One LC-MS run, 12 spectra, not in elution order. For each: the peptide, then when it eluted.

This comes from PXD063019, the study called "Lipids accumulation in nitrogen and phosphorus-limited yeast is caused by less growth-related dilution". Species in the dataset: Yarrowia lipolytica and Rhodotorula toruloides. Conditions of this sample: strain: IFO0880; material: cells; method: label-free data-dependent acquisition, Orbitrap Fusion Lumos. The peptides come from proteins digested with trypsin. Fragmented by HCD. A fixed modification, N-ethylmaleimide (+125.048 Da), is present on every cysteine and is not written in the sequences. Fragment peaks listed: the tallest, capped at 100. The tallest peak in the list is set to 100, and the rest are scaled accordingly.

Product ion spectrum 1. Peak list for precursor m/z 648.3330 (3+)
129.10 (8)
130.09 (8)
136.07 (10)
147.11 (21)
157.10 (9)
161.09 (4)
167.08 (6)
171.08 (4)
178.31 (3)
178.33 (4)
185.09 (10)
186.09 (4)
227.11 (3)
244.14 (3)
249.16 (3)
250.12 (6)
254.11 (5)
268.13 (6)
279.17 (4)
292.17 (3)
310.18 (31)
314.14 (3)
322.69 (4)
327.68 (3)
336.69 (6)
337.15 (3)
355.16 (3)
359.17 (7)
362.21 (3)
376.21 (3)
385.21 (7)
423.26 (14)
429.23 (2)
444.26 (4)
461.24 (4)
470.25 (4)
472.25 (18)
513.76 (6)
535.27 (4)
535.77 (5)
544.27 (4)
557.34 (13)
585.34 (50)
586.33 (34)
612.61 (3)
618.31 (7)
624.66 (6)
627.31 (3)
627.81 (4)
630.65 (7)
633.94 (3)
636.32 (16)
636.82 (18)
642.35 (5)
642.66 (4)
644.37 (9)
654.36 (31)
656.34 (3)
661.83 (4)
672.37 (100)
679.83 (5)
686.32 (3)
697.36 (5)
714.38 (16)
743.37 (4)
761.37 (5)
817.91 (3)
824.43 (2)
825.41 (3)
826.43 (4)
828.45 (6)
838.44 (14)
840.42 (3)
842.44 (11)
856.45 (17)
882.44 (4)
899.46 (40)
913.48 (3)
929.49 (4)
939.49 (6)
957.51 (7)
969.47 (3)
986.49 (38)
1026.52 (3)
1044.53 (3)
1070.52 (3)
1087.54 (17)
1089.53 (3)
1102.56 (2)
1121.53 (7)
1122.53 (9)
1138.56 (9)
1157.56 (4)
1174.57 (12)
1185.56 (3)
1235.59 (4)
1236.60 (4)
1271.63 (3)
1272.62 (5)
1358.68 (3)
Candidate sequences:
1. SRDLISPSTSGQQYLYK - confident, 99%
Annotated peaks:
147.11: y1 +K
310.18: y2 +Y
423.26: y3 +L
714.38: y5 +QY
842.44: y6 +Q
899.46: y7 +G
986.49: y8 +S
1087.54: y9 +T
544.27: y9 2+
1174.57: y10 +S
1271.63: y11 +P
636.32: y11 2+
679.83: y12 2+ +S
244.14: b2 +SR
359.17: b3 +D
472.25: b4 +L
585.34: b5 +I
672.37: b6 +S
336.69: b6 2+
385.21: b7 2+ +P
856.45: b8 +S
957.51: b9 +T
1044.53: b10 +S
129.10: y1-H2O
130.09: y1-NH3
292.17: y2-H2O
697.36: y5-NH3
825.41: y6-NH3
882.44: y7-NH3
969.47: y8-NH3
1070.52: y9-NH3
535.27: y9-H2O 2+
1157.56: y10-NH3
627.31: y11-H2O 2+
627.81: y11-NH3 2+
227.11: b2-NH3
654.36: b6-H2O
327.68: b6-H2O 2+
376.21: b7-H2O 2+
838.44: b8-H2O
939.49: b9-H2O
470.25: b9-H2O 2+
1026.52: b10-H2O
513.76: b10-H2O 2+
444.26: a4
557.34: a5
644.37: a6
828.45: a8
642.66: p-NH3 3+
157.10: internal SP-CO
167.08: internal SP-H2O
185.09: internal SP
186.09: internal GQ
314.14: internal GQQ
136.07: Imm-Y
535.77: y9-H2O 2+ 13C
636.82: y11 2+ 13C
Retention time: 47.7 min

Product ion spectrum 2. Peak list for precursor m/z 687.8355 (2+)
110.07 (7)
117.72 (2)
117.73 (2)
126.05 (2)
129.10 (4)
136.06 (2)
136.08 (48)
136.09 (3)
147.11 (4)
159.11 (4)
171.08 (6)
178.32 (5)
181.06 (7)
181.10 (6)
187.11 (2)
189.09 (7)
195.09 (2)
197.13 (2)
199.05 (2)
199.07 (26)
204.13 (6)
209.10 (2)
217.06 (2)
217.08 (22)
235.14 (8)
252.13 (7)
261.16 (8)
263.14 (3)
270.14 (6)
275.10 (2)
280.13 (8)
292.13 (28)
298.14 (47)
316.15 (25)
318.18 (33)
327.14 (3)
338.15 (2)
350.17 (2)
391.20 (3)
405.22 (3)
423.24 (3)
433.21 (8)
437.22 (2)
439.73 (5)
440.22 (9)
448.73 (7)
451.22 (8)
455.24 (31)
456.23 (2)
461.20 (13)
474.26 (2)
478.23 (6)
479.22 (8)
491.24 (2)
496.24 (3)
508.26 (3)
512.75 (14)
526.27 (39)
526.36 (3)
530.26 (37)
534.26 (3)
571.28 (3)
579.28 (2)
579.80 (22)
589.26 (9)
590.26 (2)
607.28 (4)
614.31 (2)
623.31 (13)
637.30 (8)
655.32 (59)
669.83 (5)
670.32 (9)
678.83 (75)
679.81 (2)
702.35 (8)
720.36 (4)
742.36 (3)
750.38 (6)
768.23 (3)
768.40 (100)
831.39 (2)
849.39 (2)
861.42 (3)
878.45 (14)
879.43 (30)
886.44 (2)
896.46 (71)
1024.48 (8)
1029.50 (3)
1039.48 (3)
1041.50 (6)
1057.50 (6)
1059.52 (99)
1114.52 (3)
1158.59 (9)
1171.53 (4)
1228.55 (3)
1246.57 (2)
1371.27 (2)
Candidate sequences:
1. ESVYQLEAHGGGK - confident, 99%
Annotated peaks:
147.11: y1 +K
204.13: y2 +G
261.16: y3 +G
318.18: y4 +G
455.24: y5 +H
526.27: y6 +A
655.32: y7 +E
768.40: y8 +L
896.46: y9 +Q
448.73: y9 2+
1059.52: y10 +Y
530.26: y10 2+
1158.59: y11 +V
579.80: y11 2+
623.31: y12 2+ +S
217.08: b2 +ES
316.15: b3 +V
479.22: b4 +Y
607.28: b5 +Q
720.36: b6 +L
849.39: b7 +E
1057.50: b9 +AH
1114.52: b10 +G
1171.53: b11 +G
1228.55: b12 +G
129.10: y1-H2O
187.11: y2-NH3
637.30: y7-H2O
750.38: y8-H2O
878.45: y9-H2O
879.43: y9-NH3
439.73: y9-H2O 2+
440.22: y9-NH3 2+
1041.50: y10-H2O
571.28: y11-NH3 2+
614.31: y12-H2O 2+
199.07: b2-H2O
298.14: b3-H2O
461.20: b4-H2O
589.26: b5-H2O
702.35: b6-H2O
831.39: b7-H2O
1039.48: b9-H2O
189.09: a2
451.22: a4
1029.50: a9
678.83: p-H2O 2+
195.09: internal HG
209.10: internal AH
235.14: internal VY-CO
263.14: internal VY
292.13: internal YQ
338.15: internal EAH
350.17: internal SVY
391.20: internal VYQ
478.23: internal SVYQ
110.07: Imm-H
136.08: Imm-Y
Retention time: 30.2 min

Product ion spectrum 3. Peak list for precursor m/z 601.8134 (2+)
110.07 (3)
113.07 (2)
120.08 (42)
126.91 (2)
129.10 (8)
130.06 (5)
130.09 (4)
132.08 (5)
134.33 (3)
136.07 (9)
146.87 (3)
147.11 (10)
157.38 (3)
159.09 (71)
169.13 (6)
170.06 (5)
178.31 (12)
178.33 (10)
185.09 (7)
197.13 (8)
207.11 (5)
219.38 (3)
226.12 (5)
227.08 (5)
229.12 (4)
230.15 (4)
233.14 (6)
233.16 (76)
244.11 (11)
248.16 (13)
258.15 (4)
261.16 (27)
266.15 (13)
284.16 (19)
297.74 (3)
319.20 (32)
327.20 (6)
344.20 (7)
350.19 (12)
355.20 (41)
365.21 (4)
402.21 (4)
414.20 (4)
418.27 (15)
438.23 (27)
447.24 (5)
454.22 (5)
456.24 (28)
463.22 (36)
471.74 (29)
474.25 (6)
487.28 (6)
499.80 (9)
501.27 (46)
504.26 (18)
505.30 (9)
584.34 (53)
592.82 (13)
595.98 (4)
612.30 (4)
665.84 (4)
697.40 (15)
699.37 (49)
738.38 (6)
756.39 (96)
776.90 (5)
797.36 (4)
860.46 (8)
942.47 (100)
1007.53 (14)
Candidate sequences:
1. FLWGPTPQEK - confident, 98%
Annotated peaks:
147.11: y1 +K
501.27: y4 +PQE
699.37: y6 +PT
350.19: y6 2+
756.39: y7 +G
942.47: y8 +W
471.74: y8 2+
261.16: b2 +FL
447.24: b3 +W
504.26: b4 +G
129.10: y1-H2O
130.09: y1-NH3
258.15: y2-H2O
738.38: y7-H2O
463.22: y8-NH3 2+
233.16: a2
226.12: internal PQ
244.11: internal WG
120.08: Imm-F
159.09: Imm-W
Retention time: 59.1 min

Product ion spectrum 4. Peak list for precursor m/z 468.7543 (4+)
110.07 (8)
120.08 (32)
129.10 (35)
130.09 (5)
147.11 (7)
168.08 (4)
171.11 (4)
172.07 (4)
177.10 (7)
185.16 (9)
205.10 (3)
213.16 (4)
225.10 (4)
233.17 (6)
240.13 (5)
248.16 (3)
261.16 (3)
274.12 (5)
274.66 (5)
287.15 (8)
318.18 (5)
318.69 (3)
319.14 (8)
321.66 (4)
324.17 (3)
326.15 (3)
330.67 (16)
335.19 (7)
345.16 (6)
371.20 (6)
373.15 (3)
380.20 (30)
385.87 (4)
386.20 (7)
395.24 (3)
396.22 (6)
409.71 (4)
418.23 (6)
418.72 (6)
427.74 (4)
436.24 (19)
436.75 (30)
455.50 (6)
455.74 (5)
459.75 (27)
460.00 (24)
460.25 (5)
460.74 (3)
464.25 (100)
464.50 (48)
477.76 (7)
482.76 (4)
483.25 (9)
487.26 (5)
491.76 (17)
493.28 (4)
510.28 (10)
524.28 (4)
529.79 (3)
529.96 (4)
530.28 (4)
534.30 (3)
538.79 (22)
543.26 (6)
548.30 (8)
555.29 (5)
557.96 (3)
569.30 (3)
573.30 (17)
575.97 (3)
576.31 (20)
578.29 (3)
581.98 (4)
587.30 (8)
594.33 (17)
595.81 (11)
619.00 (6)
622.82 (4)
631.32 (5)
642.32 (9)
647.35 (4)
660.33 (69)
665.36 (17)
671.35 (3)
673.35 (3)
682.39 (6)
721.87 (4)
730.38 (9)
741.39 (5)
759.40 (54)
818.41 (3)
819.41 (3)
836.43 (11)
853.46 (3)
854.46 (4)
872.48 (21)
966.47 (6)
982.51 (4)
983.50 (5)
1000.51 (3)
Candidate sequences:
1. QGVKPTANGFIVSHTSTK - confident, 99%
Annotated peaks:
147.11: y1 +K
248.16: y2 +T
335.19: y3 +S
436.24: y4 +T
573.30: y5 +H
287.15: y5 2+
660.33: y6 +S
330.67: y6 2+
759.40: y7 +V
380.20: y7 2+
872.48: y8 +I
436.75: y8 2+
510.28: y9 2+ +F
538.79: y10 2+ +G
595.81: y11 2+ +N
730.38: y14 2+ +PTA
487.26: y14 3+
529.96: y15 3+ +K
581.98: y17 3+ +GV
682.39: b7
853.46: b9 +NG
1000.51: b10 +F
575.97: b17 3+
129.10: y1-H2O
130.09: y1-NH3
418.23: y4-H2O
555.29: y5-H2O
642.32: y6-H2O
321.66: y6-H2O 2+
741.39: y7-H2O
371.20: y7-H2O 2+
427.74: y8-H2O 2+
529.79: y10-H2O 2+
530.28: y10-NH3 2+
587.30: y11-NH3 2+
622.82: y12-NH3 2+
673.35: y13-NH3 2+
721.87: y14-NH3 2+
168.08: b2-H2O
395.24: b4-H2O
396.22: b4-NH3
493.28: b5-NH3
594.33: b6-NH3
665.36: b7-NH3
836.43: b9-NH3
418.72: b9-NH3 2+
982.51: b10-H2O
983.50: b10-NH3
491.76: b10-H2O 2+
548.30: b11-H2O 2+
464.25: p-H2O 4+
464.50: p-NH3 4+
172.07: internal NG
177.10: internal GF-CO
185.16: internal IV-CO
205.10: internal GF
213.16: internal IV
225.10: internal SH
233.17: internal FI-CO
261.16: internal FI
318.18: internal GFI
319.14: internal NGF
326.15: internal SHT
110.07: Imm-H
120.08: Imm-F
Retention time: 34.3 min

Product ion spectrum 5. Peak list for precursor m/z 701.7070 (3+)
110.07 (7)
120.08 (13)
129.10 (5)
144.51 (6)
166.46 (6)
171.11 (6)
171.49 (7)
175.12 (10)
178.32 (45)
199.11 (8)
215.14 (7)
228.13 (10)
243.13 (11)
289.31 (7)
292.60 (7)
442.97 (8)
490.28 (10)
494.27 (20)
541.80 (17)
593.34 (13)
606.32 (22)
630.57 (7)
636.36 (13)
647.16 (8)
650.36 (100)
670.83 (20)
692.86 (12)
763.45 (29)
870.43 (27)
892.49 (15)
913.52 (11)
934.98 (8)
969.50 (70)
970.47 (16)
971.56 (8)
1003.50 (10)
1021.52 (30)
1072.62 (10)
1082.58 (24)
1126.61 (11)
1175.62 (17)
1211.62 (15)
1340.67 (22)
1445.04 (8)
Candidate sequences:
1. IAEGRDEVVLEELGVTFAR - confident, 98%
Annotated peaks:
175.12: y1 +R
494.27: y4 +TFA
593.34: y5 +V
650.36: y6 +G
763.45: y7 +L
892.49: y8 +E
1021.52: y9 +E
870.43: b8
969.50: b9 +V
1082.58: b10 +L
541.80: b10 2+
1211.62: b11 +E
606.32: b11 2+
1340.67: b12 +E
670.83: b12 2+
171.11: internal LG
215.14: internal LE-CO
243.13: internal LE
120.08: Imm-F
Retention time: 81.3 min

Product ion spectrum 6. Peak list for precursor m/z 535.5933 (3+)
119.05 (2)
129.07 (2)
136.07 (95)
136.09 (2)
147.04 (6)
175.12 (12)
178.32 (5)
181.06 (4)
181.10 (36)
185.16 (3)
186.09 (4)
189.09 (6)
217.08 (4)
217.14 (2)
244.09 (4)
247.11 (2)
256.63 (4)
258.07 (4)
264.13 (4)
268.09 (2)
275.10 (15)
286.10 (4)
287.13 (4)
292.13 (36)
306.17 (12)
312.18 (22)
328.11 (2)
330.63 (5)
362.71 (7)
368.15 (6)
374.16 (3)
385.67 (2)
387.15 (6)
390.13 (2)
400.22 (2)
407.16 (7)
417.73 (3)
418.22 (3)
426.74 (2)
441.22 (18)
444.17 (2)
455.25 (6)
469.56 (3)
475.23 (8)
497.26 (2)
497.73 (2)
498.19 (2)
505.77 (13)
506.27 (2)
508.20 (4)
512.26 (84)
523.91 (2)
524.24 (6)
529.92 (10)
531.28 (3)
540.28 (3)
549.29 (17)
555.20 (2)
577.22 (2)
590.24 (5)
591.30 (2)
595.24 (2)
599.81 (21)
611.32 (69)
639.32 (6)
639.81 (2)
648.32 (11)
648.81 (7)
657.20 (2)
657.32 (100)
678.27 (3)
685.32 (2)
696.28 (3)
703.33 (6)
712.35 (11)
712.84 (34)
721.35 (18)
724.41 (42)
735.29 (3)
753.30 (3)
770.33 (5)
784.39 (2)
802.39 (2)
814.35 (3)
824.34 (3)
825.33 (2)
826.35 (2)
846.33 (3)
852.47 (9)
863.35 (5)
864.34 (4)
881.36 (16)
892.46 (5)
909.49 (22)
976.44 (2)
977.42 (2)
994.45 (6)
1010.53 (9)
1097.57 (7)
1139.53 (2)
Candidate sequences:
1. YQDTSTGQLVAEHR - confident, 99%
Annotated peaks:
175.12: y1 +R
312.18: y2 +H
441.22: y3 +E
512.26: y4 +A
256.63: y4 2+
611.32: y5 +V
306.17: y5 2+
724.41: y6 +L
362.71: y6 2+
852.47: y7 +Q
426.74: y7 2+
909.49: y8 +G
455.25: y8 2+
1010.53: y9 +T
505.77: y9 2+
1097.57: y10 +S
549.29: y10 2+
599.81: y11 2+ +T
657.32: y12 2+ +D
721.35: y13 2+ +Q
292.13: b2 +YQ
407.16: b3 +D
508.20: b4 +T
595.24: b5 +S
696.28: b6 +T
753.30: b7 +G
881.36: b8 +Q
994.45: b9 +L
417.73: y7-H2O 2+
418.22: y7-NH3 2+
892.46: y8-NH3
497.26: y9-NH3 2+
540.28: y10-H2O 2+
591.30: y11-NH3 2+
648.32: y12-H2O 2+
648.81: y12-NH3 2+
712.35: y13-H2O 2+
712.84: y13-NH3 2+
275.10: b2-NH3
390.13: b3-NH3
577.22: b5-H2O
678.27: b6-H2O
735.29: b7-H2O
863.35: b8-H2O
864.34: b8-NH3
976.44: b9-H2O
977.42: b9-NH3
264.13: a2
529.92: p-NH3 3+
186.09: internal GQ
189.09: internal TS
217.08: internal DT
244.09: internal QD
287.13: internal TGQ
374.16: internal STGQ
400.22: internal TGQL
136.07: Imm-Y
Retention time: 28.7 min

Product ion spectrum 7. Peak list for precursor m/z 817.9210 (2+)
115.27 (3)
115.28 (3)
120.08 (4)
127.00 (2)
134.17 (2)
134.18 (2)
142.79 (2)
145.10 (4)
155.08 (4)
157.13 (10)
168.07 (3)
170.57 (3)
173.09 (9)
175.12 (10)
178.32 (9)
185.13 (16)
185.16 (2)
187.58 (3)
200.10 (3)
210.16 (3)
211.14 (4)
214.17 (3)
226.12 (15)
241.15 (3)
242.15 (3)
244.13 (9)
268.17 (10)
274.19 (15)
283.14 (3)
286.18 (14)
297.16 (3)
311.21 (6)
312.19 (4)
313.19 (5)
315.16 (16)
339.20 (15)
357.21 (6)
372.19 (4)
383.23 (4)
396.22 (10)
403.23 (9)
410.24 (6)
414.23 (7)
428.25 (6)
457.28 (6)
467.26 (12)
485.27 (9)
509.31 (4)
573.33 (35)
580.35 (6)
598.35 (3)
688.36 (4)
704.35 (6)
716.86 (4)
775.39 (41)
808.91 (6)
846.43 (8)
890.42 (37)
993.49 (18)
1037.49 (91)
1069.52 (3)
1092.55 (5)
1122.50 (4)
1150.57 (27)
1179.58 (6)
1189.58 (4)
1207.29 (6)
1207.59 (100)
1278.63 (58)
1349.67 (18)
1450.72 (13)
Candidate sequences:
1. IATAAGLFDSDGIEVR - confident, 99%
Annotated peaks:
175.12: y1 +R
274.19: y2 +V
403.23: y3 +E
573.33: y5 +GI
688.36: y6 +D
775.39: y7 +S
890.42: y8 +D
1037.49: y9 +F
1150.57: y10 +L
1207.59: y11 +G
1278.63: y12 +A
1349.67: y13 +A
1450.72: y14 +T
185.13: b2 +IA
286.18: b3 +T
357.21: b4 +A
428.25: b5 +A
485.27: b6 +G
598.35: b7 +L
1189.58: y11-H2O
716.86: y14-H2O 2+
268.17: b3-H2O
339.20: b4-H2O
410.24: b5-H2O
467.26: b6-H2O
580.35: b7-H2O
157.13: a2
457.28: a6
808.91: p-H2O 2+
145.10: internal AT-CO
155.08: internal AT-H2O
173.09: internal AT
200.10: internal AAG
226.12: internal ATA-H2O
242.15: internal AGL
244.13: internal ATA
313.19: internal AAGL
315.16: internal ATAA
120.08: Imm-F
Retention time: 71.2 min

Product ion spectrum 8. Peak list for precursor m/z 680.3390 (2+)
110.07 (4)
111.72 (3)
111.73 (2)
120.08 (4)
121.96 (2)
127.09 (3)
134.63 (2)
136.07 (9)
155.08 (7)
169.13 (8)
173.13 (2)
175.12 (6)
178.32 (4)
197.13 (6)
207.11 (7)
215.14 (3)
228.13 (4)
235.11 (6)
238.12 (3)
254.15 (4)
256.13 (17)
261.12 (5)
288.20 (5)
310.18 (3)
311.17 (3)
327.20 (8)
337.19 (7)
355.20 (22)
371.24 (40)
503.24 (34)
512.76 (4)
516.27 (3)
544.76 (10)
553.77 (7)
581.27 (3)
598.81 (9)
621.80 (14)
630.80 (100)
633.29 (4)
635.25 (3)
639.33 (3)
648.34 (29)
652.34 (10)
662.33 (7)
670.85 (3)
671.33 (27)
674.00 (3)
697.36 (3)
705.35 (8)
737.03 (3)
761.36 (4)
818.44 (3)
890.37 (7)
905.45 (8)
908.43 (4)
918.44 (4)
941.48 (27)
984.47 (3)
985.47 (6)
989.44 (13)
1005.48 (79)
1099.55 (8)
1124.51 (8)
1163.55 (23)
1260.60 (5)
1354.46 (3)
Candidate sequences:
1. VPGTPFQM(ox)DPVR - confident, 99%
Annotated peaks:
175.12: y1 +R
371.24: y3 +PV
633.29: y5 +M(ox)D
761.36: y6 +Q
908.43: y7 +F
1005.48: y8 +P
503.24: y8 2+
553.77: y9 2+ +T
1163.55: y10 +G
1260.60: y11 +P
630.80: y11 2+
197.13: b2 +VP
254.15: b3 +G
355.20: b4 +T
989.44: b9
697.36: y6-CH4SO
941.48: y8-CH4SO
544.76: y9-H2O 2+
1099.55: y10-CH4SO
598.81: y11-CH4SO 2+
621.80: y11-H2O 2+
337.19: b4-H2O
169.13: a2
327.20: a4
648.34: p-CH4SO 2+
671.33: p-H2O 2+
127.09: internal PG-CO
155.08: internal PG
238.12: internal PGT-H2O
256.13: internal PGT
635.25: internal PFQM(ox)D
120.08: Imm-F
Retention time: 47.2 min

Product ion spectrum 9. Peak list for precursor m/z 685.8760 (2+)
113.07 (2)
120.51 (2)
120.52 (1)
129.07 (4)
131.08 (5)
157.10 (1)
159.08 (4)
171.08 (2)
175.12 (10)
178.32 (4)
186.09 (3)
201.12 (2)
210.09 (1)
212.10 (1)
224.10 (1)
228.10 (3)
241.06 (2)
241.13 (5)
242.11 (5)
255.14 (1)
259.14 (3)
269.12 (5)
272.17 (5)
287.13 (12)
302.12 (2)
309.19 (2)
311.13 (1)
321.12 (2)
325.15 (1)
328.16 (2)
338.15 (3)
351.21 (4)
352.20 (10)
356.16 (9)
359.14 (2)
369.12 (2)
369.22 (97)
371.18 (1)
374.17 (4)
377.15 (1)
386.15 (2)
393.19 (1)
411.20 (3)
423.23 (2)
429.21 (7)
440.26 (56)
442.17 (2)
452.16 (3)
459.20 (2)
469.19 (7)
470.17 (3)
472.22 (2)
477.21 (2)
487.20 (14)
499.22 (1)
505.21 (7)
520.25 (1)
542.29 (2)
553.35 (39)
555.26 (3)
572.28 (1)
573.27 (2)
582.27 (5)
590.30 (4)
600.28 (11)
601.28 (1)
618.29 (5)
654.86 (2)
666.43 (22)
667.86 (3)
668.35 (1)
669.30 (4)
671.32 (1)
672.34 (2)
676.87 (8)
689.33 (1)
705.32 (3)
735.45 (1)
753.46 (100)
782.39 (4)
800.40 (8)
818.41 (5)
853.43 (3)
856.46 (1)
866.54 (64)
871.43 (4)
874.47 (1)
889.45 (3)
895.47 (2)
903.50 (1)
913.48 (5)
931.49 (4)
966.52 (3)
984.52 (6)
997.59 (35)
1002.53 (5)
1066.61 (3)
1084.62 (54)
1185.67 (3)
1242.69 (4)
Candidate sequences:
1. GAGTSMISLIAPPR - confident, 99%
Annotated peaks:
175.12: y1 +R
272.17: y2 +P
369.22: y3 +P
440.26: y4 +A
553.35: y5 +I
666.43: y6 +L
753.46: y7 +S
866.54: y8 +I
997.59: y9 +M
1084.62: y10 +S
1185.67: y11 +T
1242.69: y12 +G
129.07: b2 +GA
186.09: b3 +G
287.13: b4 +T
374.17: b5 +S
505.21: b6 +M
618.29: b7 +I
705.32: b8 +S
818.41: b9 +L
931.49: b10 +I
1002.53: b11 +A
255.14: y2-NH3
351.21: y3-H2O
352.20: y3-NH3
423.23: y4-NH3
735.45: y7-H2O
1066.61: y10-H2O
269.12: b4-H2O
356.16: b5-H2O
487.20: b6-H2O
600.28: b7-H2O
800.40: b9-H2O
913.48: b10-H2O
984.52: b11-H2O
259.14: a4
477.21: a6
590.30: a7
676.87: p-H2O 2+
131.08: internal GT-CO
159.08: internal GT
201.12: internal IS
377.15: internal GTSM
Retention time: 72.3 min

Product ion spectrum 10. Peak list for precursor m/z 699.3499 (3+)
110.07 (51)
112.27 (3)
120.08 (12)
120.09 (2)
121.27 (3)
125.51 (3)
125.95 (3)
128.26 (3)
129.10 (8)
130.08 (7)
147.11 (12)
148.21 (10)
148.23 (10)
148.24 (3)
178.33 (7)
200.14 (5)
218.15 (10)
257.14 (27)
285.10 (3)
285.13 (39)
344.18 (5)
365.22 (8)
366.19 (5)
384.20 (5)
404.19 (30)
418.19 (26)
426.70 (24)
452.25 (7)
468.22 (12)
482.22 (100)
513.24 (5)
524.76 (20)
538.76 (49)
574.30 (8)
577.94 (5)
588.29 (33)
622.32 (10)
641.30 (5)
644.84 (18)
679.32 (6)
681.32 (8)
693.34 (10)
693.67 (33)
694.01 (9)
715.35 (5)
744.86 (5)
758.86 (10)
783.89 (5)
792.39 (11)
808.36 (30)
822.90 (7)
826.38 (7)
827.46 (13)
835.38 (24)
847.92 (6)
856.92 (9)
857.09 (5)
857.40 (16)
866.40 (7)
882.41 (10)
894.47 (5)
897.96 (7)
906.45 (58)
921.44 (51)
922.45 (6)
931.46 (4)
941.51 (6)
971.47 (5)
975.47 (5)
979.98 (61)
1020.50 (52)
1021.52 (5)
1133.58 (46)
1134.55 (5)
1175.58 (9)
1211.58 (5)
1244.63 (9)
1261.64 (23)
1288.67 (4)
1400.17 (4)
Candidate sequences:
1. HFVEQGHQLVLCQSFAK - confident, 99%
Annotated peaks:
147.11: y1 +K
218.15: y2 +A
365.22: y3 +F
452.25: y4 +S
808.36: y6 +CQ
921.44: y7 +L
1020.50: y8 +V
1133.58: y9 +L
1261.64: y10 +Q
792.39: y13 2+ +QGH
856.92: y14 2+ +E
906.45: y15 2+ +V
979.98: y16 2+ +F
285.13: b2 +HF
384.20: b3 +V
513.24: b4 +E
641.30: b5 +Q
835.38: b7 +GH
418.19: b7 2+
482.22: b8 2+ +Q
538.76: b9 2+ +L
1175.58: b10 +V
588.29: b10 2+
1288.67: b11 +L
644.84: b11 2+
758.86: b12 2+ +C
822.90: b13 2+ +Q
866.40: b14 2+ +S
975.47: b16 2+ +FA
129.10: y1-H2O
130.08: y1-NH3
200.14: y2-H2O
1244.63: y10-NH3
622.32: y10-H2O 2+
783.89: y13-NH3 2+
847.92: y14-H2O 2+
971.47: y16-NH3 2+
366.19: b3-H2O
857.40: b14-H2O 2+
257.14: a2
693.34: p-H2O 3+
693.67: p-NH3 3+
110.07: Imm-H
120.08: Imm-F
Retention time: 58.9 min

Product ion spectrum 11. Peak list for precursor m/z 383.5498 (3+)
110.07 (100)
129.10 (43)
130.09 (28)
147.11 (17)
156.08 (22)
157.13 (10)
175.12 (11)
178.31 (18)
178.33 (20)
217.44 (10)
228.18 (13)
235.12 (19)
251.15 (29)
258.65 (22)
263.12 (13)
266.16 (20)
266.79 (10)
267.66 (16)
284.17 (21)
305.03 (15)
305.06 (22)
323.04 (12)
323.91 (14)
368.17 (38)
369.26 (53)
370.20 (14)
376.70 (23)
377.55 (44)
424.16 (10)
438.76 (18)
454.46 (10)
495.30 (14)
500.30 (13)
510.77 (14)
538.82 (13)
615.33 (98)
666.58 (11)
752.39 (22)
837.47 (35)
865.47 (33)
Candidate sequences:
1. RVLMDHIHK - confident, 99%
Annotated peaks:
147.11: y1 +K
284.17: y2 +H
267.66: y4 2+ +HI
369.26: b3 +RVL
500.30: b4 +M
615.33: b5 +D
752.39: b6 +H
376.70: b6 2+
865.47: b7 +I
129.10: y1-H2O
130.09: y1-NH3
266.16: y2-H2O
228.18: a2
377.55: p-H2O 3+
251.15: internal HI
110.07: Imm-H
Retention time: 19.2 min

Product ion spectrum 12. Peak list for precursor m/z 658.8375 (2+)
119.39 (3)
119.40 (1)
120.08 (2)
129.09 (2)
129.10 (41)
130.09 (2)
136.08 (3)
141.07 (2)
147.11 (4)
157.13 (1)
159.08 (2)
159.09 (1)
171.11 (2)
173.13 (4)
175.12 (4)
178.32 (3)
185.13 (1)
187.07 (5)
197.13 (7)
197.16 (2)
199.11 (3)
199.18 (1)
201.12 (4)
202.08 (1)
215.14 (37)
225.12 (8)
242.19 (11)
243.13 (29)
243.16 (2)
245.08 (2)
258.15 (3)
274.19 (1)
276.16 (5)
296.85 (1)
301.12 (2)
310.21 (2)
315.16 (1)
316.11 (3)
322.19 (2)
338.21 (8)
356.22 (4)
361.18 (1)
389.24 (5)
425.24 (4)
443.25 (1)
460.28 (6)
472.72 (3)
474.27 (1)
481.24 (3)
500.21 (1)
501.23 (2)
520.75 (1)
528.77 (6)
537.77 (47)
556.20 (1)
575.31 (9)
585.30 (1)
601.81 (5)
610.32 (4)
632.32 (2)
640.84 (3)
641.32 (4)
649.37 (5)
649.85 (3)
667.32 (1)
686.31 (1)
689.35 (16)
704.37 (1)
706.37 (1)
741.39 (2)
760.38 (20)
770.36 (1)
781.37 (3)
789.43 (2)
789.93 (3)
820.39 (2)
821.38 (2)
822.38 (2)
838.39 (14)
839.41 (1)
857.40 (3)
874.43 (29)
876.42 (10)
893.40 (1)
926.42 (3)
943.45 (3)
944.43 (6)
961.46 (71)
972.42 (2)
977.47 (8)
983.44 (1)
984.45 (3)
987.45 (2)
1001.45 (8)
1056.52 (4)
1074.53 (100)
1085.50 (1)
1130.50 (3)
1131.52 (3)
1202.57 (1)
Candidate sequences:
1. ELLSNANDALEK - confident, 99%
Annotated peaks:
147.11: y1 +K
276.16: y2 +E
389.24: y3 +L
460.28: y4 +A
575.31: y5 +D
689.35: y6 +N
760.38: y7 +A
874.43: y8 +N
961.46: y9 +S
481.24: y9 2+
243.13: b2 +EL
356.22: b3 +L
443.25: b4 +S
857.40: b8
129.10: y1-H2O
130.09: y1-NH3
258.15: y2-H2O
943.45: y9-H2O
944.43: y9-NH3
472.72: y9-NH3 2+
1056.52: y10-H2O
528.77: y10-H2O 2+
225.12: b2-H2O
338.21: b3-H2O
425.24: b4-H2O
610.32: b6-H2O
215.14: a2
157.13: internal AL-CO
159.08: internal DA-CO
173.13: internal LS-CO
185.13: internal AL
187.07: internal DA
201.12: internal LS
202.08: internal SN
301.12: internal AND
Looks chimeric with: LKPTWDTLGER [z=2] - y1 175.12, b2 242.19, y3 361.18, y4 474.27, b6 741.39, y7 876.42, y8 977.47, y9 1074.53
Retention time: 45.8 min